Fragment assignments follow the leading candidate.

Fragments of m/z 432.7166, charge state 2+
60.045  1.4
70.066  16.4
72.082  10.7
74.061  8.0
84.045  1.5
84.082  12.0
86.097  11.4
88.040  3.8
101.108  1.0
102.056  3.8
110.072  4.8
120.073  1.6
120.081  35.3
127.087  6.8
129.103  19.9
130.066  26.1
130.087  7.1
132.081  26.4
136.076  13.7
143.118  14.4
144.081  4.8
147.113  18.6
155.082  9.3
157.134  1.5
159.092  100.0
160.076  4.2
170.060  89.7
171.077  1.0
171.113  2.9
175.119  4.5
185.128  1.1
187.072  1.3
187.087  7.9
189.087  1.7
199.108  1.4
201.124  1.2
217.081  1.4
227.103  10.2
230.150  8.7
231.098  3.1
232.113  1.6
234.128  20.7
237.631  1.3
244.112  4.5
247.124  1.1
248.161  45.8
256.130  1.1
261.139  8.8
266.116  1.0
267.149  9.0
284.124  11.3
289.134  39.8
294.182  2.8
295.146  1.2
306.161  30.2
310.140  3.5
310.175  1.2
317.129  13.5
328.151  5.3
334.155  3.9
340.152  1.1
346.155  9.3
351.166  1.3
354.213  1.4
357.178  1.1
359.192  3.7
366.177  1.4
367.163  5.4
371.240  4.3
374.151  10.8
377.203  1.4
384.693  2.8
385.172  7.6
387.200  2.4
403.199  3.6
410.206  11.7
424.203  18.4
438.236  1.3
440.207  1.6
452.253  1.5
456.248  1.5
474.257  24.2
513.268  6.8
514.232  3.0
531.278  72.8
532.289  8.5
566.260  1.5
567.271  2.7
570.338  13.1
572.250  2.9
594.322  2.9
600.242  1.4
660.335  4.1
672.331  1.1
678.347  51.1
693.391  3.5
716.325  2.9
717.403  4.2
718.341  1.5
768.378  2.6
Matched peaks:
147.11,y1 +K
248.16,y2 +T
377.20,y3 +E
474.26,y4 +P
237.63,y4++
531.28,y5 +G
678.35,y6 +F
334.16,b2 +WF
129.10,y1-H2O
130.09,y1-NH3
230.15,y2-H2O
359.19,y3-H2O
456.25,y4-H2O
513.27,y5-H2O
660.34,y6-H2O
306.16,a2
424.20,parent-NH3++
127.09,int(GP-CO)
155.08,int(GP)
199.11,int(PE-CO)
227.10,int(PE)
231.10,int(ET)
266.12,int(GPE-H2O)
284.12,int(GPE)
310.14,int(PET-H2O)
328.15,int(PET)
385.17,int(GPET)
70.07,imm P
74.06,imm T
84.05,imm E-H2O
84.08,imm K-NH3
101.11,imm K
102.06,imm E
120.08,imm F
159.09,imm W
532.29,y5 M+1
Sequences that fit:
1. WFGPETK, 99%
Modifications: none
Chemical formula: C42H57N9O11
Matched intensity: 56%
Bond coverage: 6 of 6
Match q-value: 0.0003
Organism: Photorhabdus laumondii
Residues the ladder does not order: none
Apparently also in the isolation window: FFAQPVR/2 at m/z 432.74, with y1 175.12, b2 295.15, b3 366.18, y3 371.24, y5 570.34, y6 717.40

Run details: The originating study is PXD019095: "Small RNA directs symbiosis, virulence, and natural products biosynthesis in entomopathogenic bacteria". The sample material stems from Photorhabdus laumondii. Cleavage enzyme: trypsin. Instrument: Q Exactive.